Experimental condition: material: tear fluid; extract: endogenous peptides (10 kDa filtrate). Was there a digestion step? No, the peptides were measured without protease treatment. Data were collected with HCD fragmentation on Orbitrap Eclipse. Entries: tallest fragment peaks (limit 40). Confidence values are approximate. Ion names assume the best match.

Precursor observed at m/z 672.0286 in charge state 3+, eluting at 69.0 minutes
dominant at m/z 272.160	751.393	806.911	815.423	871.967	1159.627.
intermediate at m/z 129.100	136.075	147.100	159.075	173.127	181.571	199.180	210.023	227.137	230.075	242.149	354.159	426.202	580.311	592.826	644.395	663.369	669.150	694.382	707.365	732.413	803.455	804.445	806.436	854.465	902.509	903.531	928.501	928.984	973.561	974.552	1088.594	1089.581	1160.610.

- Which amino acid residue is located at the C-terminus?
  Valine (V).

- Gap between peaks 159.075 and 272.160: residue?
  Gap: 113.085 | Match: leucine or isoleucine (L/I) | Residue mass: 113.084

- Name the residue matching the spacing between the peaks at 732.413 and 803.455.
  The match is alanine (A): gap 71.042, residue mass 71.037.

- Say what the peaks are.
  732.413 -> y6, 803.455 -> y7, 902.509 -> y8, 973.561 -> y9, 1088.594 -> y10, 1159.627 -> y11, 580.311 -> y11^2+, 751.393 -> y14^2+, 815.423 -> y15^2+, 871.967 -> y16^2+, 928.501 -> y17^2+, 159.075 -> b2, 272.160 -> b3, 806.911 -> y15-17^2+, 230.075 -> int DN, 242.149 -> int LQ

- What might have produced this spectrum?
  1) SALLQDNIADAVAC[Carbamidomethyl]AKRVV 99%

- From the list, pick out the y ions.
  y6, y7, y8, y9, y10, y11, y14, y15, y16 and y17.